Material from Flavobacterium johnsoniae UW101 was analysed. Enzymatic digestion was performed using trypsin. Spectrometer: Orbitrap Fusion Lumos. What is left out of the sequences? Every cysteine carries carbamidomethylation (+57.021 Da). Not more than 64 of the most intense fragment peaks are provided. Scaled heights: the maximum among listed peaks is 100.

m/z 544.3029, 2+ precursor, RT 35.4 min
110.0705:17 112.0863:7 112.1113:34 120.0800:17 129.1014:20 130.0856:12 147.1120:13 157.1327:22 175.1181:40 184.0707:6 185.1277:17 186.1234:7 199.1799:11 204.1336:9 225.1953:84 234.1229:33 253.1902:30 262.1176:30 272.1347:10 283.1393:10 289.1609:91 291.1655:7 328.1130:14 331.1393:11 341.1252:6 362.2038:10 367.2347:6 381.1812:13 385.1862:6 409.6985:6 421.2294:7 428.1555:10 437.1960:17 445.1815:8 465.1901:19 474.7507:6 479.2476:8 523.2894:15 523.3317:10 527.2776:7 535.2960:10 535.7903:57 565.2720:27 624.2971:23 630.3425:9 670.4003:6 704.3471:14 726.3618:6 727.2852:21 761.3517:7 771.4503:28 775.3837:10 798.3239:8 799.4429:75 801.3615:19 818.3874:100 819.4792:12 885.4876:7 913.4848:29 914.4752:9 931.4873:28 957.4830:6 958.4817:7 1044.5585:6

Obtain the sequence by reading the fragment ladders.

The neutral mass is 1086.591 Da for the 2+ precursor at m/z 544.3029.

From the C-terminus, the y series, with water plus one proton (19.018) as its origin:
y1 175.1181: +156.1003 = R
y2 289.1609: +114.0428 = N
y4 565.2720: +276.1111 = a gap consistent with E + F
Gap between the last y ion and the whole peptide (MH+): 522.33 = unidentified residues

Here is the b series, read from the N-terminus and starting from a proton (1.007):
b 253.1902: +252.1829 = unidentified residues
b 367.2347: +114.0445 = N
b 523.3317: +156.0970 = R
b 670.4003: +147.0686 = F
b 799.4429: +129.0426 = E
b 913.4848: +114.0419 = N
Delta mass, final b ion to full peptide (MH+ minus water): 156.10 = R

From these steps alone: <252.1829>NRFENR.

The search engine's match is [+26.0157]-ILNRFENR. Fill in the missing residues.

252.1829: [+26.0157]-IL, 252.184 by calculation
Whole peptide: calculated 1086.593 Da, measured 1086.591.

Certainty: 85%
Labelled peaks: 112.09 [imm(R-NH3)], 112.11 [a1], 120.08 [imm(F)], 175.12 [y1], 225.20 [a2], 253.19 [b2], 272.13 [y2-NH3], 283.14 [y4^2], 289.16 [y2], 367.23 [b3], 409.70 [y6-NH3^2], 474.75 [y7^2], 523.33 [b4], 535.30 [parent-H2O^2], 535.79 [parent-NH3^2], 565.27 [y4], 670.40 [b5], 704.35 [y5-NH3], 771.45 [a6], 799.44 [b6], 818.39 [y6-NH3], 885.49 [a7], 913.48 [b7]